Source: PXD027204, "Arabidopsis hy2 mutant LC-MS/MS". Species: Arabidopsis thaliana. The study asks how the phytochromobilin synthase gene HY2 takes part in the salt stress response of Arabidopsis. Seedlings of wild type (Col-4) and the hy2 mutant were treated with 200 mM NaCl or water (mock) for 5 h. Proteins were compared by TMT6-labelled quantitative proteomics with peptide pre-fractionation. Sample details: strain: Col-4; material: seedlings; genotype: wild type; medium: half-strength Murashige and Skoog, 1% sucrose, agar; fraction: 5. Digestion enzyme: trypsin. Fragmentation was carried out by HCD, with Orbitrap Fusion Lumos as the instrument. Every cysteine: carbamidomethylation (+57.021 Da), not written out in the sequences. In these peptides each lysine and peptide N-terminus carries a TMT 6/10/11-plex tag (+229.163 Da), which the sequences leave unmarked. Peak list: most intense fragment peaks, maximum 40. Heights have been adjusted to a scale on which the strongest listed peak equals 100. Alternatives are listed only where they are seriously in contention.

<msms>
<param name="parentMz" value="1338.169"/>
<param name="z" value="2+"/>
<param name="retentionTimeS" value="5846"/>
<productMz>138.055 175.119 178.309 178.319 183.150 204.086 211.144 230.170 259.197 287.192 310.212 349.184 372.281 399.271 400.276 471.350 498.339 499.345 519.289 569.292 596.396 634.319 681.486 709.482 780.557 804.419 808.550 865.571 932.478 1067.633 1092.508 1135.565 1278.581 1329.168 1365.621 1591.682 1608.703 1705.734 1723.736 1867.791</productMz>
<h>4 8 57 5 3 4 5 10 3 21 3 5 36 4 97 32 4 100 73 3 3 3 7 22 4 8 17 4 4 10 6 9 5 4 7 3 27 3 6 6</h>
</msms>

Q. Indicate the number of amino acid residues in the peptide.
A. Its length is 23 residues.

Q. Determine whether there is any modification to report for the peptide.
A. Yes, record deamidation on N9.

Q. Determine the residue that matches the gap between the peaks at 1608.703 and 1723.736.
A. The gap amounts to 115.033; the matching residue is asparagine (N) with deamidation at residue mass 115.027.

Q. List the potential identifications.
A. GLVPLVGSN(deam)NESWCQGLDGLSSR
Probability: 99%

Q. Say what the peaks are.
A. 175.119 y1, 349.184 y3, 519.289 y5, 634.319 y6, 804.419 y8, 932.478 y9, 1092.508 y10, 1278.581 y11, 1365.621 y12, 1608.703 y14, 1723.736 y15, 1867.791 y17, 287.192 b1, 400.276 b2, 499.345 b3, 596.396 b4, 709.482 b5, 808.550 b6, 865.571 b7, 1067.633 b9, 1591.682 y14-NH3, 1705.734 y15-H2O, 259.197 a1, 372.281 a2, 471.350 a3, 681.486 a5, 780.557 a6, 1329.168 prec-H2O++, 183.150 internal PL-CO, 211.144 internal PL, 310.212 internal LVP, 569.292 internal PLVGSN(deam), 230.170 intact tag

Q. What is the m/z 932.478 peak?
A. m/z 932.478 = y9; the last 9 residues (QGLDGLSSR), charge 1+.

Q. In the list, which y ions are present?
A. y1, y3, y5, y6, y8, y9, y10, y11, y12, y14, y15 and y17.

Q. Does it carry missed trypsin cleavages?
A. No, none.

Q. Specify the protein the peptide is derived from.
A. Fructose-bisphosphate aldolase 2, chloroplastic (FBA2, Q944G9), residues 150 to 172; the same sequence is also encoded elsewhere (other genes: 1).